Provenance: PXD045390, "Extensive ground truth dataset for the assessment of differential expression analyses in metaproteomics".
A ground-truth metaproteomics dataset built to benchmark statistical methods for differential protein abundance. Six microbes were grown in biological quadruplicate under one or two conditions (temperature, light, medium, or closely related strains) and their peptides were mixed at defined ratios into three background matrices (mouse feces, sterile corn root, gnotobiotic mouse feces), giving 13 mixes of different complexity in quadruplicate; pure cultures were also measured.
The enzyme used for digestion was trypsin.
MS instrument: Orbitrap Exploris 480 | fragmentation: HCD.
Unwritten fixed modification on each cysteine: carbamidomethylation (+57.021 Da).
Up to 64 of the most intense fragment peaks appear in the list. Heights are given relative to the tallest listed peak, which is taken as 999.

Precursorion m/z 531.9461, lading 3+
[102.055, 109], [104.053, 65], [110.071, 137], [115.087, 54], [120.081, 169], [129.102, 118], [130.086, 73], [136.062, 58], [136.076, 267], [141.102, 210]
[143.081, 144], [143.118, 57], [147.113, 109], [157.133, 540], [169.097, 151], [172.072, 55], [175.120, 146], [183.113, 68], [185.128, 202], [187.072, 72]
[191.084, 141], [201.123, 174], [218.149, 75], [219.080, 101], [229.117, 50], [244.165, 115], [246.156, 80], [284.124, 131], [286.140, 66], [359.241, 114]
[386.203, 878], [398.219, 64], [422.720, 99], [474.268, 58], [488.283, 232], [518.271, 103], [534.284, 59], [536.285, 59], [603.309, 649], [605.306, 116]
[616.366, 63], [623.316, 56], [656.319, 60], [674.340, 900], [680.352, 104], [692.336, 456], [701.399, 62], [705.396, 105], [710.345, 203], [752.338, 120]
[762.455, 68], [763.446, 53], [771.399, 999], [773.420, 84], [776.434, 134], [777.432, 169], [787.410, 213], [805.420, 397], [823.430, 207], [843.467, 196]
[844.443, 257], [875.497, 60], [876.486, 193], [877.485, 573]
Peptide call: EGIVHSSIPADELAR (confident)
Precursor mass error: +0.4 ppm
Share of listed intensity explained: 62%
Backbone bonds with an ion: 11 of 14
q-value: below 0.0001
Precursor neutral mass: 1592.816 Da
Residues the ladder does not order: E1-G2, I3-H5
Explained peaks:
[102.055, 109] <a_1>, [104.053, 65] <?>, [110.071, 137] <immonium H>, [115.087, 54] <?>, [120.081, 169] <?>, [129.102, 118] <?>, [130.086, 73] <?>, [136.062, 58] <?>, [136.076, 267] <?>, [141.102, 210] <PA-CO internal>
[143.081, 144] <?>, [143.118, 57] <?>, [147.113, 109] <?>, [157.133, 540] <LA-CO internal>, [169.097, 151] <PA internal>, [172.072, 55] <?>, [175.120, 146] <y_1>, [183.113, 68] <SI-H2O internal>, [185.128, 202] <LA internal>, [187.072, 72] <b_2>
[191.084, 141] <?>, [201.123, 174] <SI internal>, [218.149, 75] <?>, [219.080, 101] <?>, [229.117, 50] <?>, [244.165, 115] <?>, [246.156, 80] <y_2>, [284.124, 131] <PAD internal>, [286.140, 66] <?>, [359.241, 114] <y_3>
[386.203, 878] <y_7²⁺>, [398.219, 64] <?>, [422.720, 99] <?>, [474.268, 58] <?>, [488.283, 232] <y_4>, [518.271, 103] <b_5-H2O>, [534.284, 59] <?>, [536.285, 59] <b_5>, [603.309, 649] <y_5>, [605.306, 116] <b_6-H2O>
[616.366, 63] <?>, [623.316, 56] <b_6>, [656.319, 60] <?>, [674.340, 900] <y_6>, [680.352, 104] <?>, [692.336, 456] <b_7-H2O>, [701.399, 62] <?>, [705.396, 105] <?>, [710.345, 203] <b_7>, [752.338, 120] <?>
[762.455, 68] <?>, [763.446, 53] <?>, [771.399, 999] <y_7>, [773.420, 84] <?>, [776.434, 134] <?>, [777.432, 169] <?>, [787.410, 213] <?>, [805.420, 397] <b_8-H2O>, [823.430, 207] <b_8>, [843.467, 196] <?>
[844.443, 257] <?>, [875.497, 60] <?>, [876.486, 193] <?>, [877.485, 573] <?>